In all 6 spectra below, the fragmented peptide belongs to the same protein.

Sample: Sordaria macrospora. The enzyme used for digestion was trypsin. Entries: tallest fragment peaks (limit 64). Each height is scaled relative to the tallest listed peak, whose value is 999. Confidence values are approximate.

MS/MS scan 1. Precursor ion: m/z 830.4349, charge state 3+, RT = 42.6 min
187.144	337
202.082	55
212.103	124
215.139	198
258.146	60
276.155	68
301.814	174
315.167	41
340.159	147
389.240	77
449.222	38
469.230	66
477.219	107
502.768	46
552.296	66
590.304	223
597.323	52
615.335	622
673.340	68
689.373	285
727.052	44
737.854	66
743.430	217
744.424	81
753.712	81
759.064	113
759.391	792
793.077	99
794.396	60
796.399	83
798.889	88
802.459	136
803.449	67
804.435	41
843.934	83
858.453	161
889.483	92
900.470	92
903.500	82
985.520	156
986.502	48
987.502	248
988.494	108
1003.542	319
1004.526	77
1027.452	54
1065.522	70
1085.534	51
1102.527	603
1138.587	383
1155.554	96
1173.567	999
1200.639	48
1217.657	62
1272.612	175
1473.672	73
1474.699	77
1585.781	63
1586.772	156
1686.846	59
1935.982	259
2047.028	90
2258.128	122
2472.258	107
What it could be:
1. LTPNQHLVLSNVADEDKPELEK, 0.99
Fragment matches: 187.144 -> a2+; 202.082 -> internal SN; 212.103 -> internal PN; 215.139 -> b2+; 258.146 -> y2-H2O+; 276.155 -> y2+; 315.167 -> internal LSN; 340.159 -> internal PNQ; 389.240 -> y3+; 469.230 -> internal PELE; 477.219 -> internal PNQH; 590.304 -> internal PNQHL; 597.323 -> y5-H2O+; 615.335 -> y5+; 673.340 -> b6-H2O+; 689.373 -> internal PNQHLV; 743.430 -> y6+; 804.435 -> b7+; 858.453 -> y7+; 903.500 -> b8+; 986.502 -> b18++; 987.502 -> y8+; 1102.527 -> y9+; 1155.554 -> y10-H2O+; 1173.567 -> y10+; 1200.639 -> b11-NH3+; 1217.657 -> b11+; 1272.612 -> y11+; 1586.772 -> y14+; 1935.982 -> y17+; 2047.028 -> y18-NH3+; 2258.128 -> y20-NH3+

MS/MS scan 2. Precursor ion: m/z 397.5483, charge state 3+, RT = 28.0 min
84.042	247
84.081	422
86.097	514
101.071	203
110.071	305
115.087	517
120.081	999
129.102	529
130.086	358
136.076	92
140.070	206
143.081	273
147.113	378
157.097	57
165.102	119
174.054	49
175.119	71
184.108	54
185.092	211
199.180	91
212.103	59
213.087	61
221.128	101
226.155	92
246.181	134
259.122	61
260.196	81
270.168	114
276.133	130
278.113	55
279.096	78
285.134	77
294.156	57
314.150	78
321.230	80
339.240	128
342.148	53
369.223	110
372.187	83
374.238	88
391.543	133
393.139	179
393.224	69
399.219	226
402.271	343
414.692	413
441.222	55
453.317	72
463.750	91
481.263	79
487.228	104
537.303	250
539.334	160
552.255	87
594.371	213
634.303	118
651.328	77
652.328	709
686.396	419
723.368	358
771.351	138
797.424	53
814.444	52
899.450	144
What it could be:
1. QTFQFHGVVK, 0.99
Fragment matches: 84.081 -> K-NH3 immonium; 101.071 -> a1+; 110.071 -> H immonium; 120.081 -> F immonium; 129.102 -> y1-H2O+; 130.086 -> y1-NH3+; 147.113 -> y1+; 157.097 -> internal GV; 212.103 -> b2-H2O+; 213.087 -> b2-NH3+; 246.181 -> y2+; 270.168 -> y5++; 276.133 -> internal FQ; 285.134 -> internal FH; 294.156 -> internal HGV; 391.543 -> p-H2O+++; 393.224 -> internal HGVV; 399.219 -> y7-NH3++; 402.271 -> y4+; 414.692 -> b7-H2O++; 441.222 -> internal FHGV; 481.263 -> y8++; 487.228 -> b4-H2O+; 539.334 -> y5+; 634.303 -> b5-H2O+; 686.396 -> y6+; 771.351 -> b6-H2O+; 797.424 -> y7-NH3+

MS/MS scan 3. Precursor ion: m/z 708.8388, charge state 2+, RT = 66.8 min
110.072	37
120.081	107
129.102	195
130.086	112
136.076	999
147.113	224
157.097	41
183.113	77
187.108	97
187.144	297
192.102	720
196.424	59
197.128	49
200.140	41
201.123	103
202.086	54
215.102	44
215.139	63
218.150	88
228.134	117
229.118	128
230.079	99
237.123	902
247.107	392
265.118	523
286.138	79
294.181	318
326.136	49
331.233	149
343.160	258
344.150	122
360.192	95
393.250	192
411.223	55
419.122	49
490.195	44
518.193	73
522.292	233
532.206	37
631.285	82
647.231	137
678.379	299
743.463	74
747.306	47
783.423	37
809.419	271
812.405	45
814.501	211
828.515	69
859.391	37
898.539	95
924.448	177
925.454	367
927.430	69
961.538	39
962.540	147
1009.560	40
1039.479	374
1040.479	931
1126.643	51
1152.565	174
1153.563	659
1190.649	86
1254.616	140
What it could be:
1. YTIDDMGVEVFK, 0.99
Fragment matches: 120.081 -> F immonium; 129.102 -> y1-H2O+; 130.086 -> y1-NH3+; 136.076 -> Y immonium; 147.113 -> y1+; 157.097 -> internal GV; 187.144 -> internal TI-CO; 197.128 -> internal TI-H2O; 201.123 -> internal ID-CO; 215.139 -> internal TI; 229.118 -> internal ID; 237.123 -> a2+; 247.107 -> b2-H2O+; 265.118 -> b2+; 286.138 -> internal GVE; 294.181 -> y2+; 360.192 -> b3-H2O+; 393.250 -> y3+; 419.122 -> internal DDMG; 522.292 -> y4+; 678.379 -> y6+; 809.419 -> y7+; 924.448 -> y8+; 1039.479 -> y9+; 1152.565 -> y10+

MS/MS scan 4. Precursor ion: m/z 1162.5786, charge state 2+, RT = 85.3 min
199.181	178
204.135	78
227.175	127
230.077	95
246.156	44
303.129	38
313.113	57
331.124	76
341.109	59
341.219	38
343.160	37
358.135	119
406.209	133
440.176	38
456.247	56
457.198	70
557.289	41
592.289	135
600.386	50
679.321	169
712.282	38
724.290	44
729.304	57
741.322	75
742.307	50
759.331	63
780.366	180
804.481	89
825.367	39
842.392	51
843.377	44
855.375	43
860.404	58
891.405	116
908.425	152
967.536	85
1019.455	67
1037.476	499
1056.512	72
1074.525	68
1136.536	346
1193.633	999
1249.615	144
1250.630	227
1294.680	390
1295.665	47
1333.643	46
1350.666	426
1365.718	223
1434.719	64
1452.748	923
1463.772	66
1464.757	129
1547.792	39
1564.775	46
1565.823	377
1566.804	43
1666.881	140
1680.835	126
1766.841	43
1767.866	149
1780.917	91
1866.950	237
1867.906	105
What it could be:
1. DNAGVSNTISATPEYGFGALLAR, 0.99
Fragment matches: 199.181 -> internal LL-CO; 227.175 -> internal LL; 230.077 -> b2+; 246.156 -> y2+; 303.129 -> internal SNT; 341.109 -> b4-NH3+; 358.135 -> b4+; 440.176 -> b5-NH3+; 457.198 -> b5+; 600.386 -> y6+; 741.322 -> b8-H2O+; 742.307 -> b8-NH3+; 759.331 -> b8+; 804.481 -> y8+; 855.375 -> b9-NH3+; 967.536 -> y9+; 1193.633 -> y11+; 1294.680 -> y12+; 1365.718 -> y13+; 1452.748 -> y14+; 1565.823 -> y15+; 1666.881 -> y16+; 1780.917 -> y17+

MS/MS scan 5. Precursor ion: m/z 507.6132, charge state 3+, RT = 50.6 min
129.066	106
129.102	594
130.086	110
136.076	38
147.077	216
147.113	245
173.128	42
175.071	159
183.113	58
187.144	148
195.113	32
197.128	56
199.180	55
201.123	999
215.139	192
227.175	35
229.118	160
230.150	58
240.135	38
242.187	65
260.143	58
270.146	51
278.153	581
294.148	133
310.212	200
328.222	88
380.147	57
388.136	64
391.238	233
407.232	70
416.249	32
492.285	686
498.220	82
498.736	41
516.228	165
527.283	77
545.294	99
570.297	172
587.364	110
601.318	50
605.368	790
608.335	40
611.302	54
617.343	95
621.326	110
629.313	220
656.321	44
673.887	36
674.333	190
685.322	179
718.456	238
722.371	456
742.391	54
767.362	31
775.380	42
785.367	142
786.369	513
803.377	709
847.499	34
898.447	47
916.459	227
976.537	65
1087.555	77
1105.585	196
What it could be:
1. SSIKEEEILTIMK, 0.99
Fragment matches: 129.102 -> y1-H2O+; 130.086 -> y1-NH3+; 147.077 -> a2+; 147.113 -> y1+; 173.128 -> internal SI-CO; 175.071 -> b2+; 183.113 -> internal SI-H2O; 187.144 -> internal LT-CO; 197.128 -> internal LT-H2O; 199.180 -> internal IL-CO; 201.123 -> internal SI; 215.139 -> internal LT; 227.175 -> internal IL; 242.187 -> internal IK; 260.143 -> y2-H2O+; 270.146 -> b3-H2O+; 278.153 -> y2+; 310.212 -> internal ILT-H2O; 328.222 -> internal ILT; 388.136 -> internal EEE; 391.238 -> y3+; 416.249 -> b4+; 492.285 -> y4+; 516.228 -> internal KEEE; 527.283 -> b5-H2O+; 545.294 -> b5+; 587.364 -> y5-H2O+; 605.368 -> y5+; 608.335 -> y10-H2O++; 617.343 -> y10++; 656.321 -> b6-H2O+; 673.887 -> y11++; 674.333 -> b6+; 718.456 -> y6+; 775.380 -> a7+; 785.367 -> b7-H2O+; 803.377 -> b7+; 847.499 -> y7+; 898.447 -> b8-H2O+; 916.459 -> b8+; 976.537 -> y8+; 1105.585 -> y9+

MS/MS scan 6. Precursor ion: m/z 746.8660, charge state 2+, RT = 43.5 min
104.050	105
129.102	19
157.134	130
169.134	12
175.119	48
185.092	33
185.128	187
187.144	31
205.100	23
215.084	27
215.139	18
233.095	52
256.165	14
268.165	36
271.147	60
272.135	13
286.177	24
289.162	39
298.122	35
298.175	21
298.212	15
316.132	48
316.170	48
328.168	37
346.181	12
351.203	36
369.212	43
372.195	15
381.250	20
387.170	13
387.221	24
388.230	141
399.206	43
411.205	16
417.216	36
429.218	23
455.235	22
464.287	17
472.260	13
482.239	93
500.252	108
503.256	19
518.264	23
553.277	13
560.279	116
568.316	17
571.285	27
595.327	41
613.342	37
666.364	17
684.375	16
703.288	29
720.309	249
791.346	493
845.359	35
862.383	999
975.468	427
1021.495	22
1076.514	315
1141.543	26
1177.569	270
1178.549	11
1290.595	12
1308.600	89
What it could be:
1. ALMTTIAAC[Carbamidomethyl]GDVNR, 0.99
Fragment matches: 157.134 -> a2+; 175.119 -> y1+; 185.128 -> b2+; 187.144 -> internal TI-CO; 205.100 -> internal MT-CO; 215.084 -> internal MT-H2O; 215.139 -> internal TI; 233.095 -> internal MT; 256.165 -> internal IAA; 268.165 -> internal TIA-H2O; 272.135 -> y2-NH3+; 286.177 -> internal TIA; 289.162 -> y2+; 316.170 -> b3+; 328.168 -> internal LMT-H2O; 346.181 -> internal LMT; 387.170 -> y7-H2O++; 387.221 -> internal TTIA; 388.230 -> y3+; 399.206 -> b4-H2O+; 417.216 -> b4+; 500.252 -> b5-H2O+; 503.256 -> y4+; 518.264 -> b5+; 560.279 -> y5+; 613.342 -> b6-H2O+; 684.375 -> b7-H2O+; 703.288 -> y6-NH3+; 720.309 -> y6+; 791.346 -> y7+; 845.359 -> y8-NH3+; 862.383 -> y8+; 975.468 -> y9+; 1076.514 -> y10+; 1177.569 -> y11+; 1290.595 -> y12-H2O+; 1308.600 -> y12+

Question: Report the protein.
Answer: Sulfite reductase [NADPH] subunit beta (SMACR_07163, A0A8S8ZTY8).